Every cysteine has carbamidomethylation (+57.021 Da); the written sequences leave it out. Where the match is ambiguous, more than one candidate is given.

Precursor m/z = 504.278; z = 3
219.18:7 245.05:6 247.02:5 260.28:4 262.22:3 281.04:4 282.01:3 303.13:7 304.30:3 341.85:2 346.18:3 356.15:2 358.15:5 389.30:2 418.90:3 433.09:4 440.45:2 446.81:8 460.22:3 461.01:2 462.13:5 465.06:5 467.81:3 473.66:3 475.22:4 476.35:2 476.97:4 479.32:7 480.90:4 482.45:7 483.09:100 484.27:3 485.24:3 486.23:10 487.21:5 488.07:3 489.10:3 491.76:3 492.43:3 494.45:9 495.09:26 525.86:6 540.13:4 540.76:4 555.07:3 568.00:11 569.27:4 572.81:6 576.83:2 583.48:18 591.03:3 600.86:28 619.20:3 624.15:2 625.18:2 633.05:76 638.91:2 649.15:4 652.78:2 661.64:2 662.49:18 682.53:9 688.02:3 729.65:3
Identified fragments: 260.28 y2; 729.65 y6; 633.05 y11²⁺; 682.53 y12²⁺; 346.18 b3; 583.48 y10²⁺ or y5-NH3
Best match: M[Oxidation]VVDSAYEVIKLK (confidence 0.99)
Modified residues: oxidation on M1; Molecular formula: C68H115N15O21S; Calculated monoisotopic mass: 1509.8113 Da; Bonds covered: 5 of 12; Source protein: L-lactate dehydrogenase B chain (Ldhb, P16125); Residues: 234-246; Observed mass: 1509.812 Da

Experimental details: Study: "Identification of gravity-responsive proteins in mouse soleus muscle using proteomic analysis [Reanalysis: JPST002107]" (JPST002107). Organism of origin: Mus musculus. For digestion, trypsin was used. How were the spectra acquired? On LTQ Orbitrap Elite, using CID. Expect fragment mass errors of up to 0.5 m/z.